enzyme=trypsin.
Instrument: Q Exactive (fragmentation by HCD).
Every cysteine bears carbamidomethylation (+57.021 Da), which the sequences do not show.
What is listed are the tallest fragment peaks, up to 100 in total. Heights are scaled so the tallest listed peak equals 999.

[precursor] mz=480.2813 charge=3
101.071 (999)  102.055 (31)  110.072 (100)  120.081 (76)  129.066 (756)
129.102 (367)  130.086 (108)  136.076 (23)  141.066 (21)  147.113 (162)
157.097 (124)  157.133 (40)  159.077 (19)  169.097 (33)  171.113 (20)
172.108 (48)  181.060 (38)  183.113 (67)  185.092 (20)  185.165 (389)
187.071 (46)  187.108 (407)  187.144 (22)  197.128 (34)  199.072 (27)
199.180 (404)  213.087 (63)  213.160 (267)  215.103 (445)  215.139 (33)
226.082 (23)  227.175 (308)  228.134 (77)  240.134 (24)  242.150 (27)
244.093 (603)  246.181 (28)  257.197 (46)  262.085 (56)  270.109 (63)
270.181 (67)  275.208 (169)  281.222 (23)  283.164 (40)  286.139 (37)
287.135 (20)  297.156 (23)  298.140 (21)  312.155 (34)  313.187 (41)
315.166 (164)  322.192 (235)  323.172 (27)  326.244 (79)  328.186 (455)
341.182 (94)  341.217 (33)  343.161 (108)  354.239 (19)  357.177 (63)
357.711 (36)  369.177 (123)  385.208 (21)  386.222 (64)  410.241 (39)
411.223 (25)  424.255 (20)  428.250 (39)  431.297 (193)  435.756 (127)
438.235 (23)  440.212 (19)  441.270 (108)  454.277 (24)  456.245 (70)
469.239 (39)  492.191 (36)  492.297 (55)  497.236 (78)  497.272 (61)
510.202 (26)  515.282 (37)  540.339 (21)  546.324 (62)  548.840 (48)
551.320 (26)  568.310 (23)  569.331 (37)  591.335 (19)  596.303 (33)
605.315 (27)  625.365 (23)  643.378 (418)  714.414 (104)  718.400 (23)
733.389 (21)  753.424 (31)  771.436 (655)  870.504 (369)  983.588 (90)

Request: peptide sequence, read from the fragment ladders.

The precursor m/z of 480.2813 at charge 3+ translates to a neutral mass of 1437.822 Da.

y ladder as read from the C-terminus, with water plus a proton (19.018) as the base:
y1 147.113: +128.095 = K
y2 275.208: +128.095 = K
y(n) 431.297: +156.089 = a gap consistent with R, or G + V
y(n) 546.324: +115.027 = D
y(n) 643.378: +97.054 = P
y(n) 714.414: +71.036 = A
y(n) 771.436: +57.022 = G
y(n) 870.504: +99.068 = V
y(n) 983.588: +113.084 = L/I
Final y -> MH+: 455.24 = residues not identified by this step

In the b series, reading runs from the N-terminus and begins at a proton (1.007):
b(n) 129.066: +128.059 = a gap consistent with Q, or A + G
b(n) 244.093: +115.027 = D
b(n) 343.161: +99.068 = V
b(n) 456.245: +113.084 = L/I
b(n) 569.331: +113.086 = L/I

Combined: [128.059]DVLLVGAPD[156.089]KK. These steps give only the mass of each gap. Leu and Ile weigh the same, so both are written L.

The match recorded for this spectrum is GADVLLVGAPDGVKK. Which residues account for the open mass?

128.059 Da is GA, whose residues add up to 128.059.
156.089 Da is GV, whose residues add up to 156.090.
The whole peptide comes to 1437.819 Da, against 1437.822 measured.

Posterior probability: 99%
Marked peaks: 147.113 [y1+]; 275.208 [y2+]; 431.297 [y4+]; 546.324 [y5+]; 643.378 [y6+]; 322.192 [y6++]; 714.414 [y7+]; 357.711 [y7++]; 771.436 [y8+]; 386.222 [y8++]; 870.504 [y9+]; 435.756 [y9++]; 983.588 [y10+]; 492.297 [y10++]; 548.840 [y11++]; 129.066 [b2+]; 244.093 [b3+]; 343.161 [b4+]; 456.245 [b5+]; 569.331 [b6+]; 129.102 [y1-H2O+]; 130.086 [y1-NH3+]; 257.197 [y2-H2O+]; 625.365 [y6-H2O+]; 313.187 [y6-H2O++]; 753.424 [y8-H2O+]; 226.082 [b3-H2O+]; 438.235 [b5-H2O+]; 551.320 [b6-H2O+]; 101.071 [a2+]; 315.166 [a4+]; 428.250 [a5+]; 157.097 [int(VG)]; 159.077 [int(AD-CO)]; 169.097 [int(AP)]; 185.092 [int(PD-CO)]; 185.165 [int(VL-CO)]; 187.071 [int(AD)]; 187.108 [int(DV-CO)]; 199.180 [int(LL-CO)]; 213.087 [int(PD)]; 213.160 [int(VL)]; 215.103 [int(DV)]; 227.175 [int(LL)]; 228.134 [int(VGA)]; 270.109 [int(PDG)]; 270.181 [int(LVG)]; 286.139 [int(ADV)]; 326.244 [int(VLL)]; 328.186 [int(DVL)]; 341.217 [int(LVGA)]; 369.177 [int(PDGV)]; 441.270 [int(DVLL)]; 497.272 [int(PDGVK)]